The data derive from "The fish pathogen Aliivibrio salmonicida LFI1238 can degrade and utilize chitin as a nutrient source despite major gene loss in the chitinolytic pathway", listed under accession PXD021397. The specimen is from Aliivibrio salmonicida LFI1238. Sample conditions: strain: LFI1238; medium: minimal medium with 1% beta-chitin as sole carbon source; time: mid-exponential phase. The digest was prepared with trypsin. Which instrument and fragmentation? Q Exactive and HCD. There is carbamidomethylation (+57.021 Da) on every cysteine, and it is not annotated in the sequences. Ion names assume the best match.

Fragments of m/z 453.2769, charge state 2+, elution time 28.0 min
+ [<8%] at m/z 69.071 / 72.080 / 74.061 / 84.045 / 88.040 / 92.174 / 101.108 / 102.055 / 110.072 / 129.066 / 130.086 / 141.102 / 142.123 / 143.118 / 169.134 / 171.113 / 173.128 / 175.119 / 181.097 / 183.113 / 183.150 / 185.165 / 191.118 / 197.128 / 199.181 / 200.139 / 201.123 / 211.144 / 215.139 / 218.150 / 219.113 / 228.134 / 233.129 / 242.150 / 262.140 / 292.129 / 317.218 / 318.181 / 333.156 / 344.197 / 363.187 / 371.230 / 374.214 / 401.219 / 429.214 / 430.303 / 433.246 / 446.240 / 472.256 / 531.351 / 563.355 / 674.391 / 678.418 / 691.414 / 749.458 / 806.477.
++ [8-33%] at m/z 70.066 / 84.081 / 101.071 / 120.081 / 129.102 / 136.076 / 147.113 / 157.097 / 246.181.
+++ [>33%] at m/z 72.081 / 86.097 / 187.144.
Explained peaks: {"y1": 147.11, "y2": 218.15, "y3": 317.22, "y4": 430.30, "y5": 531.35, "y6": 678.42, "y7": 749.46, "y8": 806.48, "b2": 157.10, "b3": 228.13, "y1-NH3": 130.09, "y2-NH3": 201.12, "a2": 129.10, "a3": 200.14, "internal GA-CO": 101.07, "internal GA": 129.07, "internal VA-CO": 143.12, "internal VA": 171.11, "internal TL-CO": 187.14, "internal AF-CO": 191.12, "internal TL-H2O": 197.13, "internal TL": 215.14, "internal AF": 219.11, "internal AFTL": 433.25, "imm V": 72.08, "imm T": 74.06, "imm K-NH3": 84.08, "imm L/I": 86.10, "imm K": 101.11, "imm F": 120.08}
Proposed peptides:
1. VGAFTLVAK (0.99)
Chemical formula: C43H72N10O11 | Calculated mass: 904.5382 Da | Mass error: +1.2 ppm | Explained intensity: 76% | Bond coverage: 8 of 8